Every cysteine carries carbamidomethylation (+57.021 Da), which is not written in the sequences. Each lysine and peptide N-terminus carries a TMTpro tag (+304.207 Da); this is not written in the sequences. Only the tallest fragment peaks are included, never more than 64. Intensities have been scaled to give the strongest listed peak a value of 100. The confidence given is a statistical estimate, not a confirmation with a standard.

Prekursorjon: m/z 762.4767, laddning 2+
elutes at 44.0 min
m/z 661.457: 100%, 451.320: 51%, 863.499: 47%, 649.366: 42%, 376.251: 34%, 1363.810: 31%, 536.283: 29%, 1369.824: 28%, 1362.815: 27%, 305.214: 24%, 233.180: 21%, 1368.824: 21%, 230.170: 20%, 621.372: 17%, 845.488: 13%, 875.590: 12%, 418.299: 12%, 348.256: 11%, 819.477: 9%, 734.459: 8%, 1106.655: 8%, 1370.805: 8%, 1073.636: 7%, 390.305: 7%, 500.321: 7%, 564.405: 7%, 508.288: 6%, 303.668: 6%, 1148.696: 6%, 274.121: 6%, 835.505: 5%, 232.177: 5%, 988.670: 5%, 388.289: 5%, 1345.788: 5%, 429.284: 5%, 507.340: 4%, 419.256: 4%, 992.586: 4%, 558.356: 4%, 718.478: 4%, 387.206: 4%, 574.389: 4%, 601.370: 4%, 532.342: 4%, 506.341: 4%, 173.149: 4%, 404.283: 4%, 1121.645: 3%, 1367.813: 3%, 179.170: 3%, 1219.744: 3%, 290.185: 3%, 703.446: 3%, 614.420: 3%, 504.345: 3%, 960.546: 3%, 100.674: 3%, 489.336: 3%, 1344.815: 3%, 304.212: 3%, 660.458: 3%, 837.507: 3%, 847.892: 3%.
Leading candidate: ACLLTPLK (0.99)
PTMs: only the fixed ones | Molecular formula: C57[13C]14H124N12[15N]4O17S | Calculated monoisotopic mass: 1522.9402 Da | Precursor mass error: -0.9 ppm | Explained intensity: 57% | Backbone bonds with an ion: 6 of 7 | Source protein: Protein transport protein Sec23B (SEC23B, Q15437) | Protein positions: 39-46 | Species: Homo sapiens | Neutral mass: 1522.939 Da | Order not shown by the fragments: L4-T5
Fragment ions: y3 661.457 | y1 451.320 | b5 863.499 | b3 649.366 | b1 376.251 | b2 536.283 | whole tag 305.214 | a3 621.372 | b5-H2O 845.488 | y5 875.590 | a1 348.256 | b7 1073.636 | y2 564.405 | a2 508.288 | y7 1148.696 | int(CL) 274.121 | a5 835.505 | y6 988.670 | int(CLL) 387.206 | b6 960.546

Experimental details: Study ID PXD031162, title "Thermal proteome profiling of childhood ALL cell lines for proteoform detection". The analysed material came from Homo sapiens. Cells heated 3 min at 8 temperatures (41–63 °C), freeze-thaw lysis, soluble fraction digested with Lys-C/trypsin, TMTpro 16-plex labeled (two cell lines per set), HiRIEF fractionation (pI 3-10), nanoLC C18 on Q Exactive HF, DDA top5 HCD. Recorded for this sample: material: cells; health: childhood B cell precursor acute lymphoblastic leukemia; extract: soluble protein after heat treatment; fraction: 56. The enzyme used for digestion was trypsin. Data were collected with HCD fragmentation on Q Exactive HF.